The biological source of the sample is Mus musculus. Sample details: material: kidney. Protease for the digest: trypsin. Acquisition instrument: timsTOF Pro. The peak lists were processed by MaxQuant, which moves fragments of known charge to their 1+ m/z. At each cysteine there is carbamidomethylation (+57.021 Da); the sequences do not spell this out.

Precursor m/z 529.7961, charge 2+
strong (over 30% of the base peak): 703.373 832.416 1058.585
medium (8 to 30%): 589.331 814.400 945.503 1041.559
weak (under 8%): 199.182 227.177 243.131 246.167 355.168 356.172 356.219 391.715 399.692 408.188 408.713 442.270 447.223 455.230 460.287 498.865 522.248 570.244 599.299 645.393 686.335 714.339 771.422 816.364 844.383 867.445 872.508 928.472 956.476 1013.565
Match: LLENEK[+86.0368]AR (90%)
Modifications: hydroxyisobutyrylation on K6; Monoisotopic mass: 1057.5768 Da; Intensity explained: 83%; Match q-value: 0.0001; From protein: 3-ketoacyl-CoA thiolase B, peroxisomal (Acaa1b, Q8VCH0); Residues: 168-175; Neutral mass: 1057.578 Da; Residues the ladder does not order: K6-R8
Annotation: 199.182: a(2) | 227.177: b(2) | 356.219: b(3) | 460.287: y(3) | 589.331: y(4) | 599.299: b(5) | 703.373: y(5) | 814.400: y(6)-18 | 832.416: y(6) | 867.445: b(7)-17 | 928.472: y(7)-17 | 945.503: y(7) | 1058.585: parent